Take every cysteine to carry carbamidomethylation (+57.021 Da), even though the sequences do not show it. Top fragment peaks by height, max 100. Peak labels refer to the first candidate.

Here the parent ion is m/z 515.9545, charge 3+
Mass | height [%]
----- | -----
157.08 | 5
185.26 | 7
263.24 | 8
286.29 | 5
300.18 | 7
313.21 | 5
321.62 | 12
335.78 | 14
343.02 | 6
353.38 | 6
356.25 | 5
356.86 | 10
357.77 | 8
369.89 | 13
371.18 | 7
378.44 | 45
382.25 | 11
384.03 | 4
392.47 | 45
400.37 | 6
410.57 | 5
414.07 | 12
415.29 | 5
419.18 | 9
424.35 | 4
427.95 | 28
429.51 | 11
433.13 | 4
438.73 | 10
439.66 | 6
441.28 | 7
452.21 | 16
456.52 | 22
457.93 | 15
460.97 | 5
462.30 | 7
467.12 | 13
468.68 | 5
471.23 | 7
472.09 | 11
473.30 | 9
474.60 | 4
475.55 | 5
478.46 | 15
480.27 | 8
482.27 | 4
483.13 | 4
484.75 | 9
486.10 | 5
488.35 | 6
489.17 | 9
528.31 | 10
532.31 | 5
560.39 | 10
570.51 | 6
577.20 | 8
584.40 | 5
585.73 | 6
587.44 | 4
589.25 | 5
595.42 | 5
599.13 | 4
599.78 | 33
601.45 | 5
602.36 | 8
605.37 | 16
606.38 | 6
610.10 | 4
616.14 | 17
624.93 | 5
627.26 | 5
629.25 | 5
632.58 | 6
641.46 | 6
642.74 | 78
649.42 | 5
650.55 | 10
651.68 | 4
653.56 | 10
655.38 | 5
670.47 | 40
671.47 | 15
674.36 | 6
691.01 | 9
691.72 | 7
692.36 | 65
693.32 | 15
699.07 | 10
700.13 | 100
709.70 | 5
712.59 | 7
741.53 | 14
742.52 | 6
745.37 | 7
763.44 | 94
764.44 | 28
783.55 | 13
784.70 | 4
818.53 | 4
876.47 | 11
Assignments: 263.24 y2; 605.37 y5; 692.36 y6; 763.44 y7; 382.25 y7^2; 876.47 y8; 438.73 y8^2; 528.31 b5; 670.47 b7; 335.78 b7^2; 783.55 b8; 392.47 b8^2; 427.95 b9^2; 642.74 b13^2; 700.13 b14^2; 674.36 y6-H2O; 691.01 b14-H2O^2; 606.38 y5+i; 671.47 b7+i; 693.32 y6+i; 764.44 y7+i; 784.70 b8+i
Interpretation: KKTGLAAIASKDVDE 0.99
PTMs: none
Elemental formula: C66H116N18O24
Backbone bonds with an ion: 7 of 14
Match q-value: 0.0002
Protein: Sterol 24-C-methyltransferase erg6 (erg6, O14321)
Location: 26-40
Residues the ladder does not order: K1-L5, K11-V13

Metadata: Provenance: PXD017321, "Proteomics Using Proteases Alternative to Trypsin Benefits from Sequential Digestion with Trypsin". The biological material was derived from Schizosaccharomyces pombe OY26. Conditions of this sample: strain: oy26; material: whole cell lysate; extract: in-gel digest with GluC. Enzyme: Glu-C. MS2 spectra: CID, acquired on LTQ Orbitrap Elite. Fragment tolerance: 0.5 m/z.